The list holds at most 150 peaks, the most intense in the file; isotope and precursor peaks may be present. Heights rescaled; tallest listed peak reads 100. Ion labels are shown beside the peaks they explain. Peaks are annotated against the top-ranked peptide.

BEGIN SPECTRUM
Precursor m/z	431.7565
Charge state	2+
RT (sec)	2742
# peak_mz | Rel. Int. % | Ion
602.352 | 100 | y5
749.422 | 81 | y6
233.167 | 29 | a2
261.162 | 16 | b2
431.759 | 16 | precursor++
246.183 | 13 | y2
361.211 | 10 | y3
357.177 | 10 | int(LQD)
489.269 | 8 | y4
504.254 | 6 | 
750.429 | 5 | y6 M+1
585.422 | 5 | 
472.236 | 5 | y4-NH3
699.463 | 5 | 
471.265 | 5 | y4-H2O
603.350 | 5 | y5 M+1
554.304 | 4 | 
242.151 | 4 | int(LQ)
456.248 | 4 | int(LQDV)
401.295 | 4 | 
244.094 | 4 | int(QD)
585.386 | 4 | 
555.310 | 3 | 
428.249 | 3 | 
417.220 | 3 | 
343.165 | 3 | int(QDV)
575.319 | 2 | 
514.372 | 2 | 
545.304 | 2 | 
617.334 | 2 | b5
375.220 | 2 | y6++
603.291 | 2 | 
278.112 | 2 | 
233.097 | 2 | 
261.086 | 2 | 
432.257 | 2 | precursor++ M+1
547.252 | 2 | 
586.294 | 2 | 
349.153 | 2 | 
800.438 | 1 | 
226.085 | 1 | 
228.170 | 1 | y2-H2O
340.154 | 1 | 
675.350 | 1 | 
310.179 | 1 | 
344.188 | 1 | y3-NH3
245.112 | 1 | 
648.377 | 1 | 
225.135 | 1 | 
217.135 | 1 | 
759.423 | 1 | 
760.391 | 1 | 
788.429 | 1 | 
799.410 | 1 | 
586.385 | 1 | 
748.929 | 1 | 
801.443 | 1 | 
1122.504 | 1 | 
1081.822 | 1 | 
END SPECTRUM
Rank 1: IFLQDVK 98%
Calculated monoisotopic mass: 861.4960 Da
Precursor error: +2.8 ppm
Explained intensity: 82%
Bond coverage: 5 of 6
Neutral mass: 861.498 Da

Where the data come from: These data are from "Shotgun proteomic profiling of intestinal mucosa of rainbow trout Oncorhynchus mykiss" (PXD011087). Material from Oncorhynchus mykiss was analysed. Sample conditions: material: posterior intestinal mucosa; treatment: Yersinia ruckeri biotype 1 (CSF007-82) bath exposure; time: 3 days post exposure; extract: FASP tryptic digest. The peptides result from digestion with trypsin. The instrument in this experiment was TripleTOF 5600.